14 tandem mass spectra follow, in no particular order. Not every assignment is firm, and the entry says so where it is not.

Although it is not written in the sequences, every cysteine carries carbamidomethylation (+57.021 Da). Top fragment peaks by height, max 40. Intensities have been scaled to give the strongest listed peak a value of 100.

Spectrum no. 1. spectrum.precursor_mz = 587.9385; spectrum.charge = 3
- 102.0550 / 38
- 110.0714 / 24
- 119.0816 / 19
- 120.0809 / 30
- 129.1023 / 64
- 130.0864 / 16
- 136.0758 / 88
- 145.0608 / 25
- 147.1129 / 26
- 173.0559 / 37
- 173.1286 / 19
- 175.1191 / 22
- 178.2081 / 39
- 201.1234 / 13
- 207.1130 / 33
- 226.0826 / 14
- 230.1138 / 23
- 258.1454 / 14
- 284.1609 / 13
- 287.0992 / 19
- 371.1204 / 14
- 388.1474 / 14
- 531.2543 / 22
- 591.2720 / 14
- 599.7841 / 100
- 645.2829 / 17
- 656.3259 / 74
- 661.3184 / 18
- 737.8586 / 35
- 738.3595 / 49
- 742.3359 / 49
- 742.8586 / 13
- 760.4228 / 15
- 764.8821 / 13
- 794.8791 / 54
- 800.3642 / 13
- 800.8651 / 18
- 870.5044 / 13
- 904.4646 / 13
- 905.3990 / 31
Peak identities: nothing assigned
Peptide: unidentified

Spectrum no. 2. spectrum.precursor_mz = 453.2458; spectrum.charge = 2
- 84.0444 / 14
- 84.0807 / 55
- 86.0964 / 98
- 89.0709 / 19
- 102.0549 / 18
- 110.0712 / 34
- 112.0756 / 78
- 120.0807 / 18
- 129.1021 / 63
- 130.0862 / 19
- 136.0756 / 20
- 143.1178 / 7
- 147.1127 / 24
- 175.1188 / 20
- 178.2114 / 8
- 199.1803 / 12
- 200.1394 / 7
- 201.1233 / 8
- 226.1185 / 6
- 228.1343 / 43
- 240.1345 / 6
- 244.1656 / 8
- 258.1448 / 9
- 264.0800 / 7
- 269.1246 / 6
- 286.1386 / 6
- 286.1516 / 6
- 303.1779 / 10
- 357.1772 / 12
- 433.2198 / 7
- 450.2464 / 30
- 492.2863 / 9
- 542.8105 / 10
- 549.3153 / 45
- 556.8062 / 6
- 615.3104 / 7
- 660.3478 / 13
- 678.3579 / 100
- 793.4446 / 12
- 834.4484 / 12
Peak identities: 175.1188 y1; 549.3153 y4; 678.3579 y5; 228.1343 b2; 357.1772 b3; 660.3478 y5-18; 143.1178 a1; 200.1394 a2; 84.0444 imm. E-18; 84.0807 imm. K-17; 86.0964 imm. L/I; 102.0549 imm. E; 120.0807 imm. F
Peptide: [Acetyl]-KGELNFR - highly likely
Modifications: acetylation on the N-terminus; Calculated mass: 904.4767 Da; Cleavages seen: 3 of 6

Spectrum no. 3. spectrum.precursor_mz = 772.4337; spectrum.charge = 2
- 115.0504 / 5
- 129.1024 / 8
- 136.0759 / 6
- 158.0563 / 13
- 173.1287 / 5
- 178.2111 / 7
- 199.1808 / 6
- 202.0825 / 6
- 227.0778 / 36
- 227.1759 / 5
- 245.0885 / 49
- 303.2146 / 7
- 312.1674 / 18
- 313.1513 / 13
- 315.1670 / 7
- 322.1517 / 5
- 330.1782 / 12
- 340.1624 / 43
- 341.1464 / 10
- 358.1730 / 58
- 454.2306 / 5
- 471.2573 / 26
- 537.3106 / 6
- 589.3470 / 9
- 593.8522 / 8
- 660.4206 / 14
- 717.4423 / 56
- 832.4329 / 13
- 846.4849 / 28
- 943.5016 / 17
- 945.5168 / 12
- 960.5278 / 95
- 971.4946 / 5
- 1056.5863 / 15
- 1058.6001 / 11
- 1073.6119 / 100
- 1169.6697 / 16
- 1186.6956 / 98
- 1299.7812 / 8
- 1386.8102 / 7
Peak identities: nothing assigned
Peptide: unassigned

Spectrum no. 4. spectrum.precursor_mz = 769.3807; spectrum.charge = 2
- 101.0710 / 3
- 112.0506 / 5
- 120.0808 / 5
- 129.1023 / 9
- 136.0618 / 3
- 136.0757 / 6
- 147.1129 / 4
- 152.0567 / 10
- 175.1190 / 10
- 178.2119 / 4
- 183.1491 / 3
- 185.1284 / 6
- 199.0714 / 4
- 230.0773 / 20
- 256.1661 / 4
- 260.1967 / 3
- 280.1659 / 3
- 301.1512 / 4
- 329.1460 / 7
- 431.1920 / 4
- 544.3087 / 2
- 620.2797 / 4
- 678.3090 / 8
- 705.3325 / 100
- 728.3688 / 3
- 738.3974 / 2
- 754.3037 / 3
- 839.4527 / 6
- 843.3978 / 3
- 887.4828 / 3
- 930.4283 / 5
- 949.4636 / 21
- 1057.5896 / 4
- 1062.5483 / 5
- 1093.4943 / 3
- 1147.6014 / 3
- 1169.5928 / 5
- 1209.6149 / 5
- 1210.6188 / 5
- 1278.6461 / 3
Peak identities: nothing assigned
Peptide: unknown

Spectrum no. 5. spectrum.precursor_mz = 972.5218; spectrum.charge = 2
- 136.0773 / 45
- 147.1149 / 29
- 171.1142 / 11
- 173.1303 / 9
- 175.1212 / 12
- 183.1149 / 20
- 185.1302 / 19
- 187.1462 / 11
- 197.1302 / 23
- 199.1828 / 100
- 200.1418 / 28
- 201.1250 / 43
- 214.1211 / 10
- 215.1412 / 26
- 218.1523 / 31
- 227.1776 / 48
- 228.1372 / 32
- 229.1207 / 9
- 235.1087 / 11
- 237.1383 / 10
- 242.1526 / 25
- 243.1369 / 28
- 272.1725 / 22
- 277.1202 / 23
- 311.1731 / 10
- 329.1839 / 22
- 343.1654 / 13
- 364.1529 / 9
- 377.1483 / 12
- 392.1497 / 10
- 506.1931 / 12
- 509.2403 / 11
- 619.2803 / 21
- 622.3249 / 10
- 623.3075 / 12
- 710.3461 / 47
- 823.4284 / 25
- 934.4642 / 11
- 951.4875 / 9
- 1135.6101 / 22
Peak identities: nothing assigned
Peptide: no reliable match

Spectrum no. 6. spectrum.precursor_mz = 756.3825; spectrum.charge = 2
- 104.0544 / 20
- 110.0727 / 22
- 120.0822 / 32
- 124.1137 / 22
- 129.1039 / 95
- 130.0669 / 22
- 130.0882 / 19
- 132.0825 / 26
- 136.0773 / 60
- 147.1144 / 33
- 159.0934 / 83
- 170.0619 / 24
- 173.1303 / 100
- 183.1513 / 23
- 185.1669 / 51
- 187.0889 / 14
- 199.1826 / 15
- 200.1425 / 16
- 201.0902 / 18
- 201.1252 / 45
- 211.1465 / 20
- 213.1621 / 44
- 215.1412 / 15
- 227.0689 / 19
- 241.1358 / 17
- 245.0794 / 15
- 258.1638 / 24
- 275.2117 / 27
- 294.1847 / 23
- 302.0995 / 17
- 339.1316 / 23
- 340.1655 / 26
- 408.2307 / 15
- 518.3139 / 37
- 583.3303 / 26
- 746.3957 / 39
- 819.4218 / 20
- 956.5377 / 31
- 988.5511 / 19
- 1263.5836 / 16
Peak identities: nothing assigned
Peptide: no peptide assigned

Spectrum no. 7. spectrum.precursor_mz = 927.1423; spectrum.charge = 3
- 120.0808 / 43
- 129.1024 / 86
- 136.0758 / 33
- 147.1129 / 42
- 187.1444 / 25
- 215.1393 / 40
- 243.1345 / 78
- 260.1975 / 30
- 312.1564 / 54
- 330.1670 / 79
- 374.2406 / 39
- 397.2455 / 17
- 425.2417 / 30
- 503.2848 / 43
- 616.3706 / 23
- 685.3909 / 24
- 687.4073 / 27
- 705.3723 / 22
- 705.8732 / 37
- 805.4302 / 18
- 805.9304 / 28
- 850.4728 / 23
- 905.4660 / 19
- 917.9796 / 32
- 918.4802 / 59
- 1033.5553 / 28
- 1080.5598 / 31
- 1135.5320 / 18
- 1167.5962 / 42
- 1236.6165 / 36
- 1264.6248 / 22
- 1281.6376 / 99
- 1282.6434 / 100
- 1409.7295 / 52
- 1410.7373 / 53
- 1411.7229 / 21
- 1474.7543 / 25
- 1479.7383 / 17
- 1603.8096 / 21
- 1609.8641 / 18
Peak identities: nothing assigned
Peptide: not identified

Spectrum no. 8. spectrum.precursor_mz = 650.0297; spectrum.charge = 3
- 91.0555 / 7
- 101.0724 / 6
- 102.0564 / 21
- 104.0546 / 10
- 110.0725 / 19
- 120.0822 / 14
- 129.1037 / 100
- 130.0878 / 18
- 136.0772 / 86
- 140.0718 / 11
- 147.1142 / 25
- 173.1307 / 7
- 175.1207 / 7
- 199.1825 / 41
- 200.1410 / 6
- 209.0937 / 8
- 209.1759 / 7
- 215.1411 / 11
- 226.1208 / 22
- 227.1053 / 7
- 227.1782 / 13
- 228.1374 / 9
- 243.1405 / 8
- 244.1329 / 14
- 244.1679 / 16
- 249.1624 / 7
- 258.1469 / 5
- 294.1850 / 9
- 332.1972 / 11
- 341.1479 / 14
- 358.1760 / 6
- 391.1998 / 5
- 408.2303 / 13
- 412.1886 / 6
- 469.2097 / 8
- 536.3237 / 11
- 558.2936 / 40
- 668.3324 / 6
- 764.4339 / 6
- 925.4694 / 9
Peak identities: nothing assigned
Peptide: unidentified

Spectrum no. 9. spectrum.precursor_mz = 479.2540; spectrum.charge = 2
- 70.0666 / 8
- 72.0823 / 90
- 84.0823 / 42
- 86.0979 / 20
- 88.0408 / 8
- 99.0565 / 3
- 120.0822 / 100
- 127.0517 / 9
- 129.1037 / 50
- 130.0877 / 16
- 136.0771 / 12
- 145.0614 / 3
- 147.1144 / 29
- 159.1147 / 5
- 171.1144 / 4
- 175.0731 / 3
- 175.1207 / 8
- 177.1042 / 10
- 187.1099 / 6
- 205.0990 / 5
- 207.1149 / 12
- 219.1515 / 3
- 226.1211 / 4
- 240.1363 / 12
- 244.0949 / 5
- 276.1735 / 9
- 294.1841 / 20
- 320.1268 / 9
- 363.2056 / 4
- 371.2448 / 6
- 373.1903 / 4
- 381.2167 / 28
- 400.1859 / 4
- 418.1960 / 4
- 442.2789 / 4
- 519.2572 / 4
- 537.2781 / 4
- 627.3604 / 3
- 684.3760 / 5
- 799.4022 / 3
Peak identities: 147.1144 y1; 294.1841 y2; 381.2167 y3; 187.1099 b2; 129.1037 y1-18; 130.0877 y1-17; 276.1735 y2-18; 363.2056 y3-18; 159.1147 a2; 72.0823 imm. V; 84.0823 imm. K-17; 120.0822 imm. F
Peptide: SVKFN[Deamidated]SFK - highly likely; else SVKFNSFK as its M+1 isotope - less likely
Either deamidation, or the instrument picked a heavier isotope.
Modifications: deamidation on N5; Calculated mass: 956.4967 Da; Cleavages seen: 4 of 7

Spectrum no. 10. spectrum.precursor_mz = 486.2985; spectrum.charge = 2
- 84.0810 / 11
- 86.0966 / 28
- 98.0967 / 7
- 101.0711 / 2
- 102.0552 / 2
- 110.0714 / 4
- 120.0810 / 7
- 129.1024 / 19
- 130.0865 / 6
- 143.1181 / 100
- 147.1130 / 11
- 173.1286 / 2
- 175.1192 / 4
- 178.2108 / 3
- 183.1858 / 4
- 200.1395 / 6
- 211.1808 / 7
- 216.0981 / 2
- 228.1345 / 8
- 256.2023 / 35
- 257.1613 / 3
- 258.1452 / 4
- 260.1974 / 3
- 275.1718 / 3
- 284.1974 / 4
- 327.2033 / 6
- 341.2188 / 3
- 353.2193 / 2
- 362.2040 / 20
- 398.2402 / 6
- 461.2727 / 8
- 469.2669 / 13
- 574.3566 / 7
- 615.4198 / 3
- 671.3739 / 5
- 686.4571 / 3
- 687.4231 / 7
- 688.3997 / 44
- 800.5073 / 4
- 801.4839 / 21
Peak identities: nothing assigned
Peptide: unidentified

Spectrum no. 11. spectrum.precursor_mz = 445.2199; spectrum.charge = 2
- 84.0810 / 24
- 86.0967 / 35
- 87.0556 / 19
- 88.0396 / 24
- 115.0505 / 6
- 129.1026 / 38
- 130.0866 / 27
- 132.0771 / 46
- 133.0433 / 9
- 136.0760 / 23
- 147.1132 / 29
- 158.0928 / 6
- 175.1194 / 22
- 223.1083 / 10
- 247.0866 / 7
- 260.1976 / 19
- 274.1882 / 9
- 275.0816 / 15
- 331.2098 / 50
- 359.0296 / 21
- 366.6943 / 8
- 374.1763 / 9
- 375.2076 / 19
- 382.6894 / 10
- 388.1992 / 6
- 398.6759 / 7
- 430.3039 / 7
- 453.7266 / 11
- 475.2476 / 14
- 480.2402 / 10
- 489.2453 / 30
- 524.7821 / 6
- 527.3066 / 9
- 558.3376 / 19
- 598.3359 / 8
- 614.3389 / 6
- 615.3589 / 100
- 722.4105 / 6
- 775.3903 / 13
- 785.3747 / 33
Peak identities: 175.1194 y1; 274.1882 y2; 331.2098 y3; 558.3376 y5; 615.3589 y6; 775.3903 y7; 388.1992 y7(2+); 275.0816 b2; 158.0928 y1-17; 598.3359 y6-17; 87.0556 a1; 247.0866 a2; 86.0967 imm. L/I; 133.0433 imm. C(cam)
Peptide: NCGNLGVR - almost certain
Modifications: only the fixed ones; Calculated mass: 888.4236 Da; Cleavages seen: 6 of 7

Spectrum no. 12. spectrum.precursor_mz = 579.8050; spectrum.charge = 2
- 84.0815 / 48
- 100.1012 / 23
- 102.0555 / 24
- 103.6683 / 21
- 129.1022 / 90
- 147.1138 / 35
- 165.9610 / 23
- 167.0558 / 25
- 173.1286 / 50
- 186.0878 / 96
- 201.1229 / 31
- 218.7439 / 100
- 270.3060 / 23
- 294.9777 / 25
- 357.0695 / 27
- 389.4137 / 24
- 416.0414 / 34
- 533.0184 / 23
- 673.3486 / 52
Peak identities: nothing assigned
Peptide: unidentified

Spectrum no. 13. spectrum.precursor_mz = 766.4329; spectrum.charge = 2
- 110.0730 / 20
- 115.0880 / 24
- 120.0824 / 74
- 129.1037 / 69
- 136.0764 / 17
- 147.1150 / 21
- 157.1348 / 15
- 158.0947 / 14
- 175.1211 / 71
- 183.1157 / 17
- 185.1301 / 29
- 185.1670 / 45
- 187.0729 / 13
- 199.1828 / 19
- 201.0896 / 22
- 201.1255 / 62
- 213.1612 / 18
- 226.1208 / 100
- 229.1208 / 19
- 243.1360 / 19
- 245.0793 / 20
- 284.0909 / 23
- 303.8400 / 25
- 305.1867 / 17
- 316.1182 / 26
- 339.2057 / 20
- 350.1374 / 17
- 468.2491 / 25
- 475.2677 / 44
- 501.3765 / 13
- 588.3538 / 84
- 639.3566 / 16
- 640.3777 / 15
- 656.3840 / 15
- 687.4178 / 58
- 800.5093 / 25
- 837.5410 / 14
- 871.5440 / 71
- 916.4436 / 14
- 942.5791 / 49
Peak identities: nothing assigned
Peptide: unidentified

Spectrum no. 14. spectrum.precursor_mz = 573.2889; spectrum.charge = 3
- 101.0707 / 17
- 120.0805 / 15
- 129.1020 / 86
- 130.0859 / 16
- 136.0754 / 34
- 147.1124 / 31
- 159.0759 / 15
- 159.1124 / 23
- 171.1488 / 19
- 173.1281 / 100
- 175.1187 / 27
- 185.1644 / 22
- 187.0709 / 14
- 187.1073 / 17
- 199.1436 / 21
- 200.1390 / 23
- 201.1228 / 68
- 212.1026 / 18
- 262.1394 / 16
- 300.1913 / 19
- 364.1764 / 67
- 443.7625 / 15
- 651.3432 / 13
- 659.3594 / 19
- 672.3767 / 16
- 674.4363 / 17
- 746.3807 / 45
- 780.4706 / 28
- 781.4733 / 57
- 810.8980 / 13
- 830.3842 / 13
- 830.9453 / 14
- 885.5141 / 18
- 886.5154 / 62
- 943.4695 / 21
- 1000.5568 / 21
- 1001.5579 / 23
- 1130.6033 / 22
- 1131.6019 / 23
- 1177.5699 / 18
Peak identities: 147.1124 y1; 262.1394 y2; 1001.5579 y8; 1130.6033 y9; 810.8980 y13(2+); 830.3842 b7; 943.4695 b8; 129.1020 y1-18; 130.0859 y1-17; 120.0805 imm. F; 1131.6019 y9 M+1
Peptide: PN[Deamidated]EVFELIRDEIDK - highly likely; else PNEVFELIRDEIDK as its M+1 isotope - less likely
Either deamidation, or the instrument picked a heavier isotope.
Modifications: deamidation on N2; Calculated mass: 1716.8570 Da; Cleavages seen: 7 of 13

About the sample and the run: Derived from Borreliella burgdorferi.